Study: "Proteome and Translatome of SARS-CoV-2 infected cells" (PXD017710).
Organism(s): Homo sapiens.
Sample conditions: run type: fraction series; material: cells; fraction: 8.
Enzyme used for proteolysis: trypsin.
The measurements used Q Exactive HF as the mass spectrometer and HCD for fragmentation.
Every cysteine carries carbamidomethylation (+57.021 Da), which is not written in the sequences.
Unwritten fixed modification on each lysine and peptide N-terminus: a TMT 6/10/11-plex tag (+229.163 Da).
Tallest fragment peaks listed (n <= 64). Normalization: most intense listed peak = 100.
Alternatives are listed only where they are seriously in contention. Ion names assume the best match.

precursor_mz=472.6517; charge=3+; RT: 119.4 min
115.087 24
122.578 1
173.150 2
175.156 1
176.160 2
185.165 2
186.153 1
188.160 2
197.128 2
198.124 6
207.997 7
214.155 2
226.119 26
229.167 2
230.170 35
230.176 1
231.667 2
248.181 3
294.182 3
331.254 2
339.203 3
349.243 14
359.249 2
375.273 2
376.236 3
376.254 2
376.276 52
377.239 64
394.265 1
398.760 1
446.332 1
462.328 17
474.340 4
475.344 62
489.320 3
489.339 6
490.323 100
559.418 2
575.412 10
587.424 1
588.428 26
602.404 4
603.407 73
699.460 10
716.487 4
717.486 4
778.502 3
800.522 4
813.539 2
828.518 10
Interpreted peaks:
376.276  y(1) +K
475.344  y(2) +V
588.428  y(3) +I
716.487  y(4) +Q
813.539  y(5) +P
377.239  b(1) +F
490.323  b(2) +I
603.407  b(3) +I
828.518  b(5) +PQ
359.249  y(1)-NH3
699.460  y(4)-NH3
398.760  y(5)-NH3^2+
349.243  a(1)
462.328  a(2)
575.412  a(3)
800.522  a(5)
198.124  internal-PQ-CO
226.119  internal-PQ
339.203  internal-IPQ
230.170  whole tag
Sequence: FIIPQIVK (prob. 0.99)
PTMs: only the fixed ones
Explained intensity: 85%
Cleavages seen: 7 of 7
Protein's organism: Homo sapiens